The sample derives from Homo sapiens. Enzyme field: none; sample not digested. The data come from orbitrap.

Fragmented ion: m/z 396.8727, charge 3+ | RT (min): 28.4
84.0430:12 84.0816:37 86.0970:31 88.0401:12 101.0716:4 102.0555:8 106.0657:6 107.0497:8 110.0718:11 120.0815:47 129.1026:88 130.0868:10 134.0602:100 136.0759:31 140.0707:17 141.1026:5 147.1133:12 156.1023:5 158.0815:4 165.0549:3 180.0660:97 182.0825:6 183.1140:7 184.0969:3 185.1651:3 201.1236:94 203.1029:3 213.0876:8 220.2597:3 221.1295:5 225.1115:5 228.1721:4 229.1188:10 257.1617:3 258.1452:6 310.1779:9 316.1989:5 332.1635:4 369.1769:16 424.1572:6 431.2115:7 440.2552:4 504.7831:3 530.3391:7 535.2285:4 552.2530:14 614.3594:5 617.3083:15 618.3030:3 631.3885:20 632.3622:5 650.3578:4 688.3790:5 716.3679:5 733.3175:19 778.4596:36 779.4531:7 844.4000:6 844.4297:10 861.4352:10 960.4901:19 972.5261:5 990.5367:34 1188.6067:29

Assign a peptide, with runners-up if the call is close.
{"DLVKDNGHKY": "near certain, 99%"}

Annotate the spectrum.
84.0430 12 ?
84.0816 37 immonium K-17
86.0970 31 immonium L/I
88.0401 12 a1
101.0716 4 ?
102.0555 8 ?
106.0657 6 ?
107.0497 8 ?
110.0718 11 immonium H
120.0815 47 ?
129.1026 88 ?
130.0868 10 ?
134.0602 100 ?
136.0759 31 immonium Y
140.0707 17 ?
141.1026 5 ?
147.1133 12 ?
156.1023 5 ?
158.0815 4 ?
165.0549 3 ?
180.0660 97 ?
182.0825 6 y1
183.1140 7 ?
184.0969 3 ?
185.1651 3 ?
201.1236 94 a2
203.1029 3 ?
213.0876 8 ?
220.2597 3 ?
221.1295 5 ?
225.1115 5 ?
228.1721 4 ?
229.1188 10 b2
257.1617 3 ?
258.1452 6 ?
310.1779 9 y2
316.1989 5 ?
332.1635 4 ?
369.1769 16 ?
424.1572 6 int. DNGH
431.2115 7 y7(2+)
440.2552 4 ?
504.7831 3 ?
530.3391 7 ?
535.2285 4 ?
552.2530 14 ?
614.3594 5 ?
617.3083 15 ?
618.3030 3 y5
631.3885 20 ?
632.3622 5 ?
650.3578 4 ?
688.3790 5 ?
716.3679 5 ?
733.3175 19 y6
778.4596 36 ?
779.4531 7 ?
844.4000 6 y7-17
844.4297 10 ?
861.4352 10 y7
960.4901 19 y8
972.5261 5 ?
990.5367 34 ?
1188.6067 29 prec

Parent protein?
Regulatory-associated protein of mTOR (RPTOR, Q8N122), residues 508 to 517.

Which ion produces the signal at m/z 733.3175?
The peak at m/z 733.3175 is the ion y6, which here means the last 6 residues (DNGHKY), charge 1+.